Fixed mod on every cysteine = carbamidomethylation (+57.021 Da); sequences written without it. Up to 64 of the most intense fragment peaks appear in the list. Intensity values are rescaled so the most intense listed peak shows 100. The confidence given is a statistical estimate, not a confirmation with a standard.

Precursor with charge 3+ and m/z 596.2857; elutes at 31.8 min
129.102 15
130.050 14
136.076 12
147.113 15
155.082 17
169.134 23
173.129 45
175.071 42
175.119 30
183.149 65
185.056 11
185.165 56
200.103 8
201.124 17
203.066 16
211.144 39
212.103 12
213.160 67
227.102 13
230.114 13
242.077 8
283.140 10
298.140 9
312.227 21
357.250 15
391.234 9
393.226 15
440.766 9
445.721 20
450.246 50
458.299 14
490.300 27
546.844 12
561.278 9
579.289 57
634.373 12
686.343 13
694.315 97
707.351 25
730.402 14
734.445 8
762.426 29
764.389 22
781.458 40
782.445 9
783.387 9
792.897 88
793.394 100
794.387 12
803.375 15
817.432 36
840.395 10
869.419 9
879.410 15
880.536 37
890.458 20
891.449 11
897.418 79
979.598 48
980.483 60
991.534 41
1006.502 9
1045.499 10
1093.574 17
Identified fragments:
- 175.119: y1+ +R
- 393.226: y3+ +AF
- 450.246: y4+ +G
- 579.289: y5+ +E
- 694.315: y6+ +D
- 445.721: y8++ +PV
- 686.343: y14++
- 764.389: y16++ +GV
- 792.897: y17++ +G
- 203.066: b2+ +DS
- 840.395: b10+
- 897.418: b11+ +G
- 561.278: y5-H2O+
- 185.056: b2-H2O+
- 242.077: b3-H2O+
- 879.410: b11-H2O+
- 175.071: a2+
- 869.419: a11+
- 155.082: int. GP
- 212.103: int. GPG
- 793.394: y17++ iso1
Candidate sequences:
1. DSGGVRGPGGGPVDEGAFR 99%
Mods: none; Molecular formula: C74H115N25O27; Precursor error: -2.3 ppm; Share of listed intensity explained: 42%; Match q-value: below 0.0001; From protein: DNA polymerase III, beta chain (FRAAL1257, Q0RRA2)

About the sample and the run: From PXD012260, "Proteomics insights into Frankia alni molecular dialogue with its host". Sampled organism(s): Frankia alni ACN14a. Sample details: strain: ACN14a. Protein digestion was performed with trypsin. Instrument of acquisition: Q Exactive.